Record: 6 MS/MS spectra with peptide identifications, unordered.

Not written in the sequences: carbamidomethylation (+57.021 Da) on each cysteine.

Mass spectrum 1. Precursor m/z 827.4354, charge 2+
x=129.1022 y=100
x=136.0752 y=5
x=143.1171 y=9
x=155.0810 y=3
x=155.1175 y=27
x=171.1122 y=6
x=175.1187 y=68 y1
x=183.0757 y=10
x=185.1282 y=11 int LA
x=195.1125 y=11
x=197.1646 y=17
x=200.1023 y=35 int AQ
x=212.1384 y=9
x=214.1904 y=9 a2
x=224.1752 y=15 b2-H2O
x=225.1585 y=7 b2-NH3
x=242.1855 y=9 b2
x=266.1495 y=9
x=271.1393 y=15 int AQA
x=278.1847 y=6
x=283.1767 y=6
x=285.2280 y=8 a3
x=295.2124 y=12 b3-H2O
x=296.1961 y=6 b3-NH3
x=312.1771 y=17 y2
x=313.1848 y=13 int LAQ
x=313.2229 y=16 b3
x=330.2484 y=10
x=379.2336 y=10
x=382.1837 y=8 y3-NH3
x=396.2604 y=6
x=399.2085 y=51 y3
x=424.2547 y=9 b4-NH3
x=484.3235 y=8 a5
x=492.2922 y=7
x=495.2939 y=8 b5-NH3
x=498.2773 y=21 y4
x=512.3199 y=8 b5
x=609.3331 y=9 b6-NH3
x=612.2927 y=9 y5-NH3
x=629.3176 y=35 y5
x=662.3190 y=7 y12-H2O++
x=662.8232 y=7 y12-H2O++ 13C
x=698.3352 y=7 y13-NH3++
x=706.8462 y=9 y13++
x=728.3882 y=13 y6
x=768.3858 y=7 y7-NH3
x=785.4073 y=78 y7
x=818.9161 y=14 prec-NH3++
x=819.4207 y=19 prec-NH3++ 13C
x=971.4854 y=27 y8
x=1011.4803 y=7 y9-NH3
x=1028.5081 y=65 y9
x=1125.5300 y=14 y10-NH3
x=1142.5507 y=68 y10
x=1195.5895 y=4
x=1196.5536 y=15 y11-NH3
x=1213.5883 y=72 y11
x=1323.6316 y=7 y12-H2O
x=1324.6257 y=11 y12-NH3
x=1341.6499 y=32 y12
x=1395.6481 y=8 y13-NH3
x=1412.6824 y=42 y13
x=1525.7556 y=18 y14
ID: KLAQANGWGVMVSHR
Probability: 0.99
Also possible: none in contention
PTMs: none
Monoisotopic mass: 1652.8569 Da
Error: -0.4 ppm
Bonds covered: 14 of 14
Measured neutral mass: 1652.856 Da
Stretches of unproven order: none

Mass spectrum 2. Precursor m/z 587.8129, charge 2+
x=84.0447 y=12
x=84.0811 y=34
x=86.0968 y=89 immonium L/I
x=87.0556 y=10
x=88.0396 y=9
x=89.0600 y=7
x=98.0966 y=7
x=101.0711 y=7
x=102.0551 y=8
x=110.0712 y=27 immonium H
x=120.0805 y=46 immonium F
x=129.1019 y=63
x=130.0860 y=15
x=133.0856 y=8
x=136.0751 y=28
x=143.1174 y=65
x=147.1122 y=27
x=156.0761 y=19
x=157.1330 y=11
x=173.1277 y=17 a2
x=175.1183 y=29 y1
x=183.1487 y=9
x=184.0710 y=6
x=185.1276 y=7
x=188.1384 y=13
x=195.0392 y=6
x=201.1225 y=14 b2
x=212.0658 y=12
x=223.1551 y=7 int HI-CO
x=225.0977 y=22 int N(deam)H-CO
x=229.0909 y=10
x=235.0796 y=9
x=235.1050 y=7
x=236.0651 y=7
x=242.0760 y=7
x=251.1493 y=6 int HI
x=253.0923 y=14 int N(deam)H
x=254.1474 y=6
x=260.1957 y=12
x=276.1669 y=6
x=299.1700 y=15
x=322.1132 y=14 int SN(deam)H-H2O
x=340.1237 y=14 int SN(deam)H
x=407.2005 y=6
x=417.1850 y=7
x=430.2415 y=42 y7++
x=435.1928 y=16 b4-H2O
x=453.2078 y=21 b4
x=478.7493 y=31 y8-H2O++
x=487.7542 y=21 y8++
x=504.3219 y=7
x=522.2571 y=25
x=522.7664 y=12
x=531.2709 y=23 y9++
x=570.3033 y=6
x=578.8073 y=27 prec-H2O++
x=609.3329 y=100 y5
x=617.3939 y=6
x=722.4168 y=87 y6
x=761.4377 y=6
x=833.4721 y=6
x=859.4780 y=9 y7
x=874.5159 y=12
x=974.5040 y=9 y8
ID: LSN(deam)HISSLFR
Probability: 0.99
Also possible: none in contention
PTMs: deamidation on N3
Monoisotopic mass: 1173.6142 Da
Error: -2.5 ppm
Bonds covered: 6 of 9
Measured neutral mass: 1173.611 Da
Stretches of unproven order: S6-F9

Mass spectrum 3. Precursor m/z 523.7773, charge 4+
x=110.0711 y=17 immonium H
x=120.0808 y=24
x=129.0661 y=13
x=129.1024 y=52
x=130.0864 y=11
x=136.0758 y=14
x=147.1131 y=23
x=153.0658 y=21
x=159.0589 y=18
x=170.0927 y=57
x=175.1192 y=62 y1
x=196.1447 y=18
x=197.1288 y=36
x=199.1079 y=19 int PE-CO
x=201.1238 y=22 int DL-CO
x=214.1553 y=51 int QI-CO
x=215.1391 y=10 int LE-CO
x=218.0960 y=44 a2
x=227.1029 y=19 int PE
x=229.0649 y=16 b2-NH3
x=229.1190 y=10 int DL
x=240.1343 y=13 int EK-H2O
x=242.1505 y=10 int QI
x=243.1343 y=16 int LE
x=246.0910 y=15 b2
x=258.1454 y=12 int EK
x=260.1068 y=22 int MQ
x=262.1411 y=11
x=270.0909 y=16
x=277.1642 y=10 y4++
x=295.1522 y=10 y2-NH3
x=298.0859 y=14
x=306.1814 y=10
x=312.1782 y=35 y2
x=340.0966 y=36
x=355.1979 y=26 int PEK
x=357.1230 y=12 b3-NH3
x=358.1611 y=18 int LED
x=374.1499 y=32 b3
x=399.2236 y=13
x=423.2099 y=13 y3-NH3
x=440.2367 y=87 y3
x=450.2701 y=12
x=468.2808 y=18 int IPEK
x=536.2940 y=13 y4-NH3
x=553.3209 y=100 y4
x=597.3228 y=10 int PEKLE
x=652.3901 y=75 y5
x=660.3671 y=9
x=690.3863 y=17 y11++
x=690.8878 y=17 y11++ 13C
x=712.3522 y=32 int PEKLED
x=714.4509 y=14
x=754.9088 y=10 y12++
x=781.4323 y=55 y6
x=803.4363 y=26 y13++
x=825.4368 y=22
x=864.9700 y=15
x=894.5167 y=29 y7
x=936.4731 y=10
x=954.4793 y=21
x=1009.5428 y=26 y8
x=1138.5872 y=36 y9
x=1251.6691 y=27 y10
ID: NMQIPEKLEDLEVIQHR
Probability: 0.99
Also possible: none in contention
PTMs: none
Monoisotopic mass: 2091.0783 Da
Error: +0.9 ppm
Bonds covered: 15 of 16
Measured neutral mass: 2091.080 Da
Stretches of unproven order: N1-M2

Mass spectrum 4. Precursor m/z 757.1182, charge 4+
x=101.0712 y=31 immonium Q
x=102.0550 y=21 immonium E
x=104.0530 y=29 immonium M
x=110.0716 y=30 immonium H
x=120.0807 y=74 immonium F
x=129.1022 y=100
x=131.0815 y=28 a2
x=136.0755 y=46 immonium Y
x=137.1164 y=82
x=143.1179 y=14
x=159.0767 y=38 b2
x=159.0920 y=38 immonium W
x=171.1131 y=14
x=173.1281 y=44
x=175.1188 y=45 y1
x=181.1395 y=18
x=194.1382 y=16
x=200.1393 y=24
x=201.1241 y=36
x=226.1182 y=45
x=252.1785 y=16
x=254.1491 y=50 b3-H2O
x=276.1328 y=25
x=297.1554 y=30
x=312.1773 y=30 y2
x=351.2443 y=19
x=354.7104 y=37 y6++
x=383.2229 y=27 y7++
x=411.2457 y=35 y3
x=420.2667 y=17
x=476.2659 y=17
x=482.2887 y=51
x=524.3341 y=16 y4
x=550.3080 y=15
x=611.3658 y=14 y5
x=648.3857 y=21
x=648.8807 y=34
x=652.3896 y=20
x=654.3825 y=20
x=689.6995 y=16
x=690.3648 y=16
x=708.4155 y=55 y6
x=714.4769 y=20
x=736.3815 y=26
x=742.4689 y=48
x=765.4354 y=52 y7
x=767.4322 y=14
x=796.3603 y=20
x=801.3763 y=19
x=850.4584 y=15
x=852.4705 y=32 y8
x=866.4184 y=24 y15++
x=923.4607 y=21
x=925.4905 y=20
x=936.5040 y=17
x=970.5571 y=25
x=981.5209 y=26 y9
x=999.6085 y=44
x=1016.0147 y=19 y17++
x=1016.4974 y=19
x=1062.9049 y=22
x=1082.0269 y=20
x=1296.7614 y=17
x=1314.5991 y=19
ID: ASLSTFQQMWISKQEYDESGPSIVHR via the M+1 peak
Probability: 0.90
Also possible: none in contention
PTMs: none
Monoisotopic mass: 3023.4447 Da
Bonds covered: 12 of 25
Measured neutral mass: 3024.444 Da (M+1 peak)
Stretches of unproven order: A1-S2, L3-M9, W10-I11, S12-D17

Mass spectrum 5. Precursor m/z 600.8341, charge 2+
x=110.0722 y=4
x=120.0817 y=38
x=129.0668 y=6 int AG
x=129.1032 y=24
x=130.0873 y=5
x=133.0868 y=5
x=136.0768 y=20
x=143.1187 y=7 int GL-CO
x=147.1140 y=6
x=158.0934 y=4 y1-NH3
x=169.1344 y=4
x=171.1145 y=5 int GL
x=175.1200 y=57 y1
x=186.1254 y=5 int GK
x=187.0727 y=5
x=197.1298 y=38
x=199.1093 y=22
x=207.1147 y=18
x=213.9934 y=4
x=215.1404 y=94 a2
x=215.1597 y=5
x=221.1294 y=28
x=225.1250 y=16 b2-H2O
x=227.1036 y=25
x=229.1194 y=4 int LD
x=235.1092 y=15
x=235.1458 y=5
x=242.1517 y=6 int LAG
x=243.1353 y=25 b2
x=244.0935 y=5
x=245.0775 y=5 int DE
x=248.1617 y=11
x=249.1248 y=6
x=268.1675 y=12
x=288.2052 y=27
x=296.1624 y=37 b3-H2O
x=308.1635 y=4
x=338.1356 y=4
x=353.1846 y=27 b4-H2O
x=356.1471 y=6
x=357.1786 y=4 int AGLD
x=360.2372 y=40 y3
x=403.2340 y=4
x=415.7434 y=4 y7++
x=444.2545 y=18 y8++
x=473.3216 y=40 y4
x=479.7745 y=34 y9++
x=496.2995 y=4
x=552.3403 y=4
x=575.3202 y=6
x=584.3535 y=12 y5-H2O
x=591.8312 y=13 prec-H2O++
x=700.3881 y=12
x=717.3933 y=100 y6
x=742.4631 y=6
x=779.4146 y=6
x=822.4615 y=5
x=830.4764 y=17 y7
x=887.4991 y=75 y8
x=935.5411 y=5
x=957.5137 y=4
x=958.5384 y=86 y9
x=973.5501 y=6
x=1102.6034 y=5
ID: ELAGLDEIGKR
Probability: 0.99
Also possible: none in contention
PTMs: none
Monoisotopic mass: 1199.6510 Da
Error: +2.2 ppm
Bonds covered: 7 of 10
Measured neutral mass: 1199.654 Da
Stretches of unproven order: E1-L2, D6-E7, G9-K10

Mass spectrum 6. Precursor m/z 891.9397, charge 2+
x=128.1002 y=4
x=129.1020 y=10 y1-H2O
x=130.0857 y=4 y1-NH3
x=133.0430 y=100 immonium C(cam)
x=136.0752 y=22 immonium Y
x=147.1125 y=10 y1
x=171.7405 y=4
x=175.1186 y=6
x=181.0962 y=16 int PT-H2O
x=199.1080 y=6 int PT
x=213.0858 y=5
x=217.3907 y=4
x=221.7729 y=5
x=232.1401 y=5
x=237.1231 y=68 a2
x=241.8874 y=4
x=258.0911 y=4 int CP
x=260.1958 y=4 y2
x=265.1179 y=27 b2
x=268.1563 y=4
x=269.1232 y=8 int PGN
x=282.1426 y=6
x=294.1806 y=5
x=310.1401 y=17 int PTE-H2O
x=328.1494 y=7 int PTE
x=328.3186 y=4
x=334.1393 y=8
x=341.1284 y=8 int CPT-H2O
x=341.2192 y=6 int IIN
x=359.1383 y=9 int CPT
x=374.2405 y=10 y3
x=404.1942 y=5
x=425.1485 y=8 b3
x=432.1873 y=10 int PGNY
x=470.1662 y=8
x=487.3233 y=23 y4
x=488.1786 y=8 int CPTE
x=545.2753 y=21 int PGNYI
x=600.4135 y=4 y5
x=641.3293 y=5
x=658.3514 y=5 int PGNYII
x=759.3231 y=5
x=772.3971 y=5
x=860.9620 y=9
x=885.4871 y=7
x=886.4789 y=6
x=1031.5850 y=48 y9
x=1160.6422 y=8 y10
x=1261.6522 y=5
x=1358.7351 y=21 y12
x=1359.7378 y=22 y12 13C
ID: TYCPTEPGNYIINIK
Probability: 0.99
Also possible: none in contention
PTMs: only the fixed ones
Monoisotopic mass: 1781.8658 Da
Error: -0.5 ppm
Bonds covered: 9 of 14
Measured neutral mass: 1781.865 Da
Stretches of unproven order: T1-Y2, P4-T5, P7-Y10

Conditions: Organism of origin: Homo sapiens. The method of fragmentation was HCD.